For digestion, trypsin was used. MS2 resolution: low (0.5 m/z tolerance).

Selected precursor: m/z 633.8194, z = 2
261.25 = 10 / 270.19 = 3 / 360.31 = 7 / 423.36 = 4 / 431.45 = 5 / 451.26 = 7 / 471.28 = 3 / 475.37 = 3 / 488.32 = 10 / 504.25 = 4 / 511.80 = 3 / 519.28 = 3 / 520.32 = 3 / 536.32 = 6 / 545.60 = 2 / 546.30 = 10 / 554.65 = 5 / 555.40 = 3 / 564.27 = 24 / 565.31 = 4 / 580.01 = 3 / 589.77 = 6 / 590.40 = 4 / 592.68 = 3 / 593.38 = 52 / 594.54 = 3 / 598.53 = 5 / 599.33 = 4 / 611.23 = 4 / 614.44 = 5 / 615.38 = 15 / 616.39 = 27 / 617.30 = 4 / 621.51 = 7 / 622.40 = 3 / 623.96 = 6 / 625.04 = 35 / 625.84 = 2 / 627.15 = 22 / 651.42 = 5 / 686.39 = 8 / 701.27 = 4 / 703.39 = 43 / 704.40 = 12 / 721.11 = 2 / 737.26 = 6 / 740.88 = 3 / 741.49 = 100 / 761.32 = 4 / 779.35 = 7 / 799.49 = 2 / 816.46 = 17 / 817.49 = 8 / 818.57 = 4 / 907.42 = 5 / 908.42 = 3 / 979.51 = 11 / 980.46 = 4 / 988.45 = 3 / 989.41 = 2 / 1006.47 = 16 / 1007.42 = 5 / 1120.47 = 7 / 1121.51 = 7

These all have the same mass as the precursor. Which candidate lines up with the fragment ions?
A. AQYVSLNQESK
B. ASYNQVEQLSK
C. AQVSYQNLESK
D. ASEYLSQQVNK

Select D (ASEYLSQQVNK). The b and y ions that match come to 2 for A, 6 for B, 3 for C and 16 for D.

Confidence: almost certain
Assigned peaks:
mz,ion
261.25,y2
360.31,y3
488.32,y4
616.39,y5
703.39,y6
816.46,y7
979.51,y8
451.26,b4
564.27,b5
651.42,b6
779.35,b7
907.42,b8
1006.47,b9
1120.47,b10
471.28,y4-NH3
686.39,y6-NH3
799.49,y7-NH3
270.19,b3-H2O
546.30,b5-H2O
761.32,b7-H2O
988.45,b9-H2O
536.32,a5
625.04,parent-H2O²⁺
565.31,b5 iso1
617.30,y5 iso1
704.40,y6 iso1
817.49,y7 iso1
908.42,b8 iso1
980.46,y8 iso1
1007.42,b9 iso1